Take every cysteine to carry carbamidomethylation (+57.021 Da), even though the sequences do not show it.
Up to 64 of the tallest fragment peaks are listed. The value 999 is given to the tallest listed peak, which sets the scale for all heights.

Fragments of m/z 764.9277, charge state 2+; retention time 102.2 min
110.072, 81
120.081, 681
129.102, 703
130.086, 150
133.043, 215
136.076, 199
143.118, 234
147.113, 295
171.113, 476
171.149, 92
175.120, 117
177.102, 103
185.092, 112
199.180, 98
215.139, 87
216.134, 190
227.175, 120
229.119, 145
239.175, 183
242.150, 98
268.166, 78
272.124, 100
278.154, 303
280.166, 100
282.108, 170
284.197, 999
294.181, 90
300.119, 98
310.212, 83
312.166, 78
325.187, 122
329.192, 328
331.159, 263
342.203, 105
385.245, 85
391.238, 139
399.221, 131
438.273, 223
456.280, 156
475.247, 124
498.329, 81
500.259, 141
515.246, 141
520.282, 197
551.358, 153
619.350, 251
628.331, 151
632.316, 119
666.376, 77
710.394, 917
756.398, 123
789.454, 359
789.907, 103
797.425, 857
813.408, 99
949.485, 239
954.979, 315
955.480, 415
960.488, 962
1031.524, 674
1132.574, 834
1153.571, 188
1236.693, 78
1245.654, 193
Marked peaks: {"Imm-Y": 136.076, "a2": 143.118, "b2": 171.113, "y1": 175.120, "internal SP": 185.092, "internal IL-CO": 199.180, "internal LT": 215.139, "internal IL": 227.175, "internal PLG": 268.166, "b3": 284.197, "y3-NH3": 312.166, "y3": 329.192, "y8 2+": 399.221, "b5": 498.329, "y5": 500.259, "b6-H2O": 551.358, "y7": 710.394, "y8": 797.425, "y9": 960.488, "y10": 1031.524, "y11": 1132.574, "y12": 1245.654}
Candidate: GILLTAYSPLGNPGR
Posterior probability: 0.99
Mass error: -0.1 ppm | Intensity explained: 50% | Bonds covered: 10 of 14 | Protein: NADP-dependent oxidoreductase domain-containing protein (NEMVEDRAFT_v1g190239, A7SIT3) | Protein positions: 205-219 | Organism: Nematostella vectensis | Observed mass: 1527.841 Da | Order taken from the database: G1-I2, P9-L10, G11-N12, P13-G14

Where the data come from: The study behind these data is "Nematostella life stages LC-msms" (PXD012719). The sample was prepared from Nematostella vectensis. Proteins were cut into peptides with trypsin. The instrument was Q Exactive, and the fragmentation method was HCD.